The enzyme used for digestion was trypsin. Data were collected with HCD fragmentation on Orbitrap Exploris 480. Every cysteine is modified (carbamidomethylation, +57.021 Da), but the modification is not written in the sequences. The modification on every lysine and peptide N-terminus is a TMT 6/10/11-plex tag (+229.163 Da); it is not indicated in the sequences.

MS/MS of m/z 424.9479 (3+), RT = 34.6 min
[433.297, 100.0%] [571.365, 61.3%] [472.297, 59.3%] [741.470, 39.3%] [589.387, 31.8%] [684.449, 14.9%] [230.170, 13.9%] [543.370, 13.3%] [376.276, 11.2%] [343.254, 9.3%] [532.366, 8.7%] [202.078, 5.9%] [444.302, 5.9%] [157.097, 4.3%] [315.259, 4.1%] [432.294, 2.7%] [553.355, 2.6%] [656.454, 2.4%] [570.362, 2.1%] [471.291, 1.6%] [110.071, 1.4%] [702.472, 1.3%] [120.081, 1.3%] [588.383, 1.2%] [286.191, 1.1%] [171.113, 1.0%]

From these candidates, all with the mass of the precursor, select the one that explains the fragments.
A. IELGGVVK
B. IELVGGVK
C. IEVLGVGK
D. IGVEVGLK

The answer is C.

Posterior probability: 0.99
Peak labels: 376.276 = y1 | 433.297 = y2 | 532.366 = y3 | 589.387 = y4 | 702.472 = y5 | 343.254 = b1 | 472.297 = b2 | 571.365 = b3 | 684.449 = b4 | 741.470 = b5 | 553.355 = b3-18 | 315.259 = a1 | 444.302 = a2 | 543.370 = a3 | 656.454 = a4 | 157.097 = int GV | 171.113 = int LG | 230.170 = whole tag